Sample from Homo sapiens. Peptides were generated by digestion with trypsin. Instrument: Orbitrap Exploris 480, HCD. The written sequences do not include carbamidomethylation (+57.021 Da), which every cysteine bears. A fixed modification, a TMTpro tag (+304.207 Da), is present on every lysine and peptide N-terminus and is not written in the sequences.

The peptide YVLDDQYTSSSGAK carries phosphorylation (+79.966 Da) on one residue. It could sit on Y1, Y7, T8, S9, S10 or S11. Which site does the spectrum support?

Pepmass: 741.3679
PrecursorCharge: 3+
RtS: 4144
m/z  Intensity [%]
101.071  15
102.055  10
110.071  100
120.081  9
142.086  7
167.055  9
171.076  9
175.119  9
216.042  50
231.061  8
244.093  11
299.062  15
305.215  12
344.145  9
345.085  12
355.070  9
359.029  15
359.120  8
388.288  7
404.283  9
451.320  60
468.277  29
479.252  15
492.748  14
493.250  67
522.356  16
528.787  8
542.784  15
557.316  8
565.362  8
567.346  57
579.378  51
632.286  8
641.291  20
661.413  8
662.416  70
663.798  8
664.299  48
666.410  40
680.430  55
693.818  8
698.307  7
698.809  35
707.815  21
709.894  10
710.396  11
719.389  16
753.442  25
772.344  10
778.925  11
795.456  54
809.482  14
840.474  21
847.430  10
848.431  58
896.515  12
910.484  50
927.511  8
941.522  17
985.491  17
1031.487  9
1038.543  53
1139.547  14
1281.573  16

The evidence from y7 at 941.522 and b7 at 1281.573 fits Y7 and not T8. The signal assigned to y6 at 840.474, y7 at 941.522 and b7 at 1281.573 is compatible with Y7 and not with S9. Y7, not S10, is consistent with y5 at 753.442, y6 at 840.474 and y7 at 941.522. YVLDDQY[Phospho]TSSSGAK, with Y7 as the site.

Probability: 0.99
Matched peaks: immonium Q 101.07 | immonium Y(ph) 216.04 | DD internal 231.06 | DQ internal 244.09 | intact tag 305.22 | LDD internal 344.15 | Y[Phospho]T internal 345.09 | DDQ internal 359.12 | y1 451.32 | b1 468.28 | y2 522.36 | b2 567.35 | y3 579.38 | b3-H2O 662.42 | y4 666.41 | b3 680.43 | y5 753.44 | b4 795.46 | y6 840.47 | b5 910.48 | y7 941.52 | b6 1038.54 | b7 1281.57